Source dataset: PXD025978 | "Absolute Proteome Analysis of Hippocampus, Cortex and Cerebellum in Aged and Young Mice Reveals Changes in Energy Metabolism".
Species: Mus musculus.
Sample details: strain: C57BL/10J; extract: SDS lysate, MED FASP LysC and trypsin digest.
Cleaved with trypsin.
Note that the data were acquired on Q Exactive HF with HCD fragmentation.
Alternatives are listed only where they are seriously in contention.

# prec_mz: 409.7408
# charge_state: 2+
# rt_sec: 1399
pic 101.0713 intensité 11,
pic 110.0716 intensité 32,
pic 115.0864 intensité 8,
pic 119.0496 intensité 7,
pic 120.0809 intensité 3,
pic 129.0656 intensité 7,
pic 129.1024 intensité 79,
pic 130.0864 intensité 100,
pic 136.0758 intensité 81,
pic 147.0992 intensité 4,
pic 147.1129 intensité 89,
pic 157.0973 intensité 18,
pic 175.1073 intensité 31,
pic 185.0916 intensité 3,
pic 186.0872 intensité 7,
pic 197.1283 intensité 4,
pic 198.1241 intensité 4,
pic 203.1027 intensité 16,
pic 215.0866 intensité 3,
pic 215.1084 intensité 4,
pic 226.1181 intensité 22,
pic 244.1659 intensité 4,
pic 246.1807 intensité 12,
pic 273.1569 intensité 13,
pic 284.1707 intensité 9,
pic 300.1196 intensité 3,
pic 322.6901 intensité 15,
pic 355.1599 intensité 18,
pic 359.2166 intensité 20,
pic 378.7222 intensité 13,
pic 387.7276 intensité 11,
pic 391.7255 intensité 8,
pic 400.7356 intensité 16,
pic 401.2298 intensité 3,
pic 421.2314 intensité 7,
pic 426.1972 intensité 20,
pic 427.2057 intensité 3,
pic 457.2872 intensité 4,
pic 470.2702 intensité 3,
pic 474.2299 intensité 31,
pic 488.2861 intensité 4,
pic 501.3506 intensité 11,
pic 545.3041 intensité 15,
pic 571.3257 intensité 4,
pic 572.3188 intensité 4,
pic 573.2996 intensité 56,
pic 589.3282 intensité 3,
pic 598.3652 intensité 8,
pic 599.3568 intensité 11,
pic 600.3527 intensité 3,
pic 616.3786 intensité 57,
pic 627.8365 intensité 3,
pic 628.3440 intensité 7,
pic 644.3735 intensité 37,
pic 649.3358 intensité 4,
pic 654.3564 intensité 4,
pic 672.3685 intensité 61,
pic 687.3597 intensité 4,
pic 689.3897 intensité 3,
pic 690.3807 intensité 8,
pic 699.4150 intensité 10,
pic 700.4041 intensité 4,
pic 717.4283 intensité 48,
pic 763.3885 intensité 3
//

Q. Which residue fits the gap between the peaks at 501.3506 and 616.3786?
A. The residue mass of aspartate (D) is 115.0269, which matches the gap of 115.0280.

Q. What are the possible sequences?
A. {"TTDRVVK": "99%"}

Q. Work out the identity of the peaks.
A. y1-NH3 at 130.09 | y1 at 147.11 | y1-H2O at 129.10 | b6 at 672.37 | y5 at 616.38 | b5 at 573.30 | y6 at 717.43 | a6 at 644.37 | b4 at 474.23 | a2 at 175.11 | y6(2+) at 359.22 | parent-H2O(2+) at 400.74 | b2 at 203.10 | a5 at 545.30 | y2 at 246.18 | y4 at 501.35 | y5-NH3 at 599.36 | y6-H2O at 699.42 | y5-H2O at 598.37 | b6-H2O at 654.36 | y6-NH3 at 700.40 | parent-NH3(2+) at 401.23 | b3-H2O at 300.12 | b2-H2O at 185.09 | DRVV internal at 470.27

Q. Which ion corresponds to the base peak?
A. The ion at m/z 130.0864 is y1-NH3, corresponding to the last residue (K), charge 1+ after loss of ammonia.

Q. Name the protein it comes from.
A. Protein phosphatase 3 catalytic subunit alpha (Ppp3ca, P63328), residues 13 to 19.